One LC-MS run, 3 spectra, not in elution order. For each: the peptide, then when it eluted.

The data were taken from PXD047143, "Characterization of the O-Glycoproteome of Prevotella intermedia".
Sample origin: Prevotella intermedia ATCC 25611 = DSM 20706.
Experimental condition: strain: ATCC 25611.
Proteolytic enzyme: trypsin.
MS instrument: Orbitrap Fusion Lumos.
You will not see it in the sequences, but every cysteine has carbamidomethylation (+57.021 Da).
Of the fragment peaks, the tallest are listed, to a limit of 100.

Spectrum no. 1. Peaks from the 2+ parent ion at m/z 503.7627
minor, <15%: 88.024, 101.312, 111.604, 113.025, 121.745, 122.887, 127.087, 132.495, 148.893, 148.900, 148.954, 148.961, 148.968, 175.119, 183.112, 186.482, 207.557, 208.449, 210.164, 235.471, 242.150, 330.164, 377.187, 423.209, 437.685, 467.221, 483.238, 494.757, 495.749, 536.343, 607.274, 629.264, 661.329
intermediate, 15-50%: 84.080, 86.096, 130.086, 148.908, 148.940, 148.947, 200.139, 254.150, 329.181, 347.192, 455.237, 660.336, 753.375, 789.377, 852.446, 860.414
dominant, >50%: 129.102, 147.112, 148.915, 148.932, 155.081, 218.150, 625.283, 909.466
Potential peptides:
- PGVKYDEAK (confidence 99%)
Matched peaks:
ion	m/z
y(1)-H2O	129.102
b(2)	155.081
y(2)	218.150
y(5)	625.283
y(1)	147.112
y(8)	909.466
y(6)	753.375
y(3)-H2O	329.181
b(8)	860.414
b(7)	789.377
y(2)-H2O	200.139
b(3)	254.150
y(7)	852.446
K-NH3 immonium	84.080
y(1)-NH3	130.086
y(8)²⁺	455.237
b(6)	660.336
y(3)	347.192
y(5)-H2O	607.274
a(2)	127.087
precursor-H2O²⁺	494.757
y(3)-NH3	330.164
b(4)-NH3²⁺	183.112
Recorded at 19.1 min

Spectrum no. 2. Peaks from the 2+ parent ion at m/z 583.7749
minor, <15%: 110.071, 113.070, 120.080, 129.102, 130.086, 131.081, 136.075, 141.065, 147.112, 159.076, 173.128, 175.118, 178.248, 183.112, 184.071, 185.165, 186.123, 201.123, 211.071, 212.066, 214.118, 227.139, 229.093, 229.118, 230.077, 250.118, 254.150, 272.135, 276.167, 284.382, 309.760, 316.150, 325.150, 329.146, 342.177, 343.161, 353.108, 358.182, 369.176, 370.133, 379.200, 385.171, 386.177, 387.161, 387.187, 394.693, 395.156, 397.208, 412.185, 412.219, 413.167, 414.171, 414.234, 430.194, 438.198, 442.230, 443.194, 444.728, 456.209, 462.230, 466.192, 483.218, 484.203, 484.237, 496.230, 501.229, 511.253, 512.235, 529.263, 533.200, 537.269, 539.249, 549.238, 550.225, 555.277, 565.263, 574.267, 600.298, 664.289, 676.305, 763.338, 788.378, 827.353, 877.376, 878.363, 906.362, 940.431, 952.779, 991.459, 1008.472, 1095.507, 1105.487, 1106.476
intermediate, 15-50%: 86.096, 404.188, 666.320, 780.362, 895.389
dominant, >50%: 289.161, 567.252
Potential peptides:
- ASLDNVYN[Deamidated]NR (confidence 99%)
Matched peaks:
ion	m/z
y(2)	289.161
y(4)	567.252
y(7)	895.389
y(3)	404.188
y(6)	780.362
L/I immonium	86.096
y(5)	666.320
b(3)-H2O	254.150
b(2)	159.076
y(8)	1008.472
SL-CO internal	173.128
y(1)	175.118
a(2)	131.081
SL internal	201.123
b(5)-NH3	484.203
SLD internal	316.150
LDN internal	343.161
b(2)-H2O	141.065
LD internal	229.118
y(7)-NH3	878.363
b(4)	387.187
y(2)-NH3	272.135
DN internal	230.077
y(4)-NH3	550.225
b(6)	600.298
DNV internal	329.146
Y immonium	136.075
NV internal	214.118
b(5)	501.229
NV-CO internal	186.123
y(3)-H2O	386.177
y(6)-NH3	763.338
y(7)-H2O	877.376
SL-H2O internal	183.112
y(5)-NH3²⁺	325.150
b(4)-H2O	369.176
y(3)-NH3	387.161
y(9)	1095.507
LDNV internal	442.230
b(5)-H2O	483.218
y(4)-H2O	549.238
SLDN internal	430.194
y(9)-H2O²⁺	539.249
y(8)-NH3²⁺	496.230
Recorded at 28.5 min

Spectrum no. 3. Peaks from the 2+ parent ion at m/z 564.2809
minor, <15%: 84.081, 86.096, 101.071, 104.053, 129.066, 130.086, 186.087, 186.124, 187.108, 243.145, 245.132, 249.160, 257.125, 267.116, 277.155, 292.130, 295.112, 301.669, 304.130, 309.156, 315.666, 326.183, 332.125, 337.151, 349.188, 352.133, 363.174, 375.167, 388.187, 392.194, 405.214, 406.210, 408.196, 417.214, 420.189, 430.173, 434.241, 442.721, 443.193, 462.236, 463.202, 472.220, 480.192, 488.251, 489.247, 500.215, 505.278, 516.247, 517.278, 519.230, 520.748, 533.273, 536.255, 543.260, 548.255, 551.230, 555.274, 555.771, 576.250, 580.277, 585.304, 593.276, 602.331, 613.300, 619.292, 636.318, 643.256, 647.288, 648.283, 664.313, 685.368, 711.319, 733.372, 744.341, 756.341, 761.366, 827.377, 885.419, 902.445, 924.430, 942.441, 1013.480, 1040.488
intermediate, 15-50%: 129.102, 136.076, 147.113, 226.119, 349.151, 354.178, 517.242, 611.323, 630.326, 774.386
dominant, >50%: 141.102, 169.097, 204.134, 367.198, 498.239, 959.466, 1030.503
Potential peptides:
- PAGQYIMYGK (confidence 99%)
Matched peaks:
ion	m/z
a(2)	141.102
y(3)	367.198
b(2)	169.097
y(4)	498.239
y(2)	204.134
y(8)	959.466
y(9)	1030.503
b(4)	354.178
y(6)	774.386
b(5)	517.242
y(5)	611.323
b(3)	226.119
GQY internal	349.151
b(6)	630.326
Y immonium	136.076
y(1)-H2O	129.102
y(1)	147.113
y(2)-H2O	186.124
GQYI internal	462.236
a(5)	489.247
AGQY internal	420.189
y(1)-NH3	130.086
GQ internal	186.087
b(7)	761.366
a(6)	602.331
a(4)	326.183
YI internal	277.155
YIM internal	408.196
b(5)-NH3	500.215
AGQ internal	257.125
y(7)	902.445
K-NH3 immonium	84.081
M immonium	104.053
b(6)-NH3	613.300
y(7)-NH3	885.419
QYI internal	405.214
y(8)-NH3	942.441
MY-CO internal	267.116
YI-CO internal	249.160
y(2)-NH3	187.108
b(7)-NH3	744.341
QY internal	292.130
y(9)-NH3	1013.480
MYG internal	352.133
IM internal	245.132
MY internal	295.112
Q immonium	101.071
precursor-NH3²⁺	555.771
b(4)-NH3	337.151
y(3)-H2O	349.188
a(7)	733.372
L/I immonium	86.096
AG internal	129.066
b(8)	924.430
QYIM internal	536.255
precursor-H2O²⁺	555.274
Recorded at 42.0 min